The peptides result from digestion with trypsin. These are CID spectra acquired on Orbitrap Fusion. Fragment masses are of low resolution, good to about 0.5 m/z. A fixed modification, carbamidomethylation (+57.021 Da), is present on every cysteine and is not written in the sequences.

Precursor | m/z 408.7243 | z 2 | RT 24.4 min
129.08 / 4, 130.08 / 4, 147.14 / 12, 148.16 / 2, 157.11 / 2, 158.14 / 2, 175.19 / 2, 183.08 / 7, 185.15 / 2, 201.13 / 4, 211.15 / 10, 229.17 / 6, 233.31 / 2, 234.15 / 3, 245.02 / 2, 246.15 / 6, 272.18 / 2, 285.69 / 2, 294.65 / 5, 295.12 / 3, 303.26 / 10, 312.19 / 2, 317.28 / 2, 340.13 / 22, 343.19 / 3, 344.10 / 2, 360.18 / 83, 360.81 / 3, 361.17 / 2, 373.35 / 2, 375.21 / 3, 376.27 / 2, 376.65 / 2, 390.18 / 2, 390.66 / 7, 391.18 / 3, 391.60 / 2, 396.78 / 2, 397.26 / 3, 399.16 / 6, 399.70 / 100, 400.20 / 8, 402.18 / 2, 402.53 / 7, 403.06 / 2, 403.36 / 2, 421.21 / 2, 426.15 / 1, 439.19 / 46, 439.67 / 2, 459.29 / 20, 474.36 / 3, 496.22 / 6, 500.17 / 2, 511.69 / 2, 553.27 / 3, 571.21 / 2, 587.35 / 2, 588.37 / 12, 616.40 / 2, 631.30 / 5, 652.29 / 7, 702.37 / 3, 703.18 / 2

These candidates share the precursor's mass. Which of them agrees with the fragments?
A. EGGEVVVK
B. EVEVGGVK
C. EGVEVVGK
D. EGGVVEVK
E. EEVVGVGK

Answer: B

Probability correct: 99%
Peak assignments: 129.08 y1-H2O; 130.08 y1-NH3; 147.14 y1; 201.13 a2; 211.15 b2-H2O; 246.15 y2; 294.65 y6²⁺; 303.26 y3; 340.13 b3-H2O; 343.19 y4-NH3; 360.18 y4; 399.70 p-H2O²⁺; 439.19 b4-H2O; 459.29 y5; 496.22 b5-H2O; 553.27 b6-H2O; 588.37 y6; 652.29 b7-H2O